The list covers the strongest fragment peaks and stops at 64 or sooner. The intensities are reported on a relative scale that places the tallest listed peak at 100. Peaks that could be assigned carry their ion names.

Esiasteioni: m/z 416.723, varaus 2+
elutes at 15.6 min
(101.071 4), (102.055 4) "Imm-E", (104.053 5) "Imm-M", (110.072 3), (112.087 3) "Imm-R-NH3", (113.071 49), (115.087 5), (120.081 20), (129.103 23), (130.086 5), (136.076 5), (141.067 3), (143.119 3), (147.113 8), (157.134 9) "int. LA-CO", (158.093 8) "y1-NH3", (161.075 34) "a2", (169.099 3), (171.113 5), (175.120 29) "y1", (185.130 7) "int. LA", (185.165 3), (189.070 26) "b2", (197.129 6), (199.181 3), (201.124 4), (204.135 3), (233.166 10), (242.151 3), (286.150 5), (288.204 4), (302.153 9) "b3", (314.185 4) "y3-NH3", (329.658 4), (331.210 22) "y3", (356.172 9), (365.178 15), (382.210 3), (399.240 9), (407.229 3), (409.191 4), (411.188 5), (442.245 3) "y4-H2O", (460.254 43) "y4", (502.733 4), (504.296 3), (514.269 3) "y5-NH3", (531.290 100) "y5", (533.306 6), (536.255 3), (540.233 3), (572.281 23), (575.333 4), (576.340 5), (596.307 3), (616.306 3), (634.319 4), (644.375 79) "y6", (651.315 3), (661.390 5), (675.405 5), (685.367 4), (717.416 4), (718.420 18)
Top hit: GMLAEGVR - almost certain
Mods: none
Theoretical neutral mass: 831.4273 Da
Intensity explained: 55%
Bond coverage: 5 of 7
Protein's organism: Nitratidesulfovibrio vulgaris
Neutral mass: 831.431 Da

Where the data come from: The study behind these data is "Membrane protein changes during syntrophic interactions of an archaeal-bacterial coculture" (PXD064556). Organisms in this study: Nitratidesulfovibrio vulgaris str. Hildenborough and Methanococcus maripaludis S2. Conditions of this sample: material: whole cells; medium: CCMA medium, anaerobic, 37 °C; time: stationary phase. Peptides were generated by digestion with trypsin. For these measurements the instrument was Orbitrap Exploris 480 and fragmentation was done by HCD.